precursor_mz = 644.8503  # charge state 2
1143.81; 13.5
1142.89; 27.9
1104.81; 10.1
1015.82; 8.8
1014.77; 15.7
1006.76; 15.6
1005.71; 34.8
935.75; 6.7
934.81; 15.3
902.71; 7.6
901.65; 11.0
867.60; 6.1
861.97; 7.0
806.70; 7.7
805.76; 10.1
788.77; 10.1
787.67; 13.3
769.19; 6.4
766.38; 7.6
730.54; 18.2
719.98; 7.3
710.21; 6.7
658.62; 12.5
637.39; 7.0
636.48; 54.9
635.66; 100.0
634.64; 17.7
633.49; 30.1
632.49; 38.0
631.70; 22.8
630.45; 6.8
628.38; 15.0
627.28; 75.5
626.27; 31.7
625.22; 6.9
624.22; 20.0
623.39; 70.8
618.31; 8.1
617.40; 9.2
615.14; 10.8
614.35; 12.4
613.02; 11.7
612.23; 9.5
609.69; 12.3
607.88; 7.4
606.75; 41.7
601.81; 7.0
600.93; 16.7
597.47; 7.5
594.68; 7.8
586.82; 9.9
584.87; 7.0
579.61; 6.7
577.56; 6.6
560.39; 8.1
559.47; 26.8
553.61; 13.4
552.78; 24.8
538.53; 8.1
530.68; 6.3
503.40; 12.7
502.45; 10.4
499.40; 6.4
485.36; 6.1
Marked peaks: 502.45 (y4); 559.47 (y5 +G); 658.62 (y6 +V); 805.76 (y7 +M(ox)); 934.81 (y8 +E); 1005.71 (y9 +A); 1104.81 (y10 +V); 609.69 (y11²⁺ +L); 631.70 (b6); 730.54 (b7 +V); 787.67 (b8 +G); 901.65 (b9 +N); 1014.77 (b10 +L); 1142.89 (b11 +Q); 635.66 (precursor-H2O²⁺); 560.39 (y5 isotope); 902.71 (b9 isotope); 935.75 (y8 isotope); 1006.76 (y9 isotope); 1015.82 (b10 isotope); 1143.81 (b11 isotope)
Best hit: ALVAEM(ox)VGNLQK (99%)
Mods: oxidation on M6
Theoretical neutral mass: 1287.6857 Da
Share of listed intensity explained: 37%
Measured neutral mass: 1287.686 Da
Order taken from the database: none

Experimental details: Sample origin: Selaginella moellendorffii. Experimental condition: run type: fraction series; material: green tissue; extract: native protein extract, size exclusion chromatography; fraction: SEC fraction 06. Proteolytic enzyme: trypsin. Spectrometer: Orbitrap Fusion Lumos. Fragment masses are of low resolution, good to about 0.5 m/z.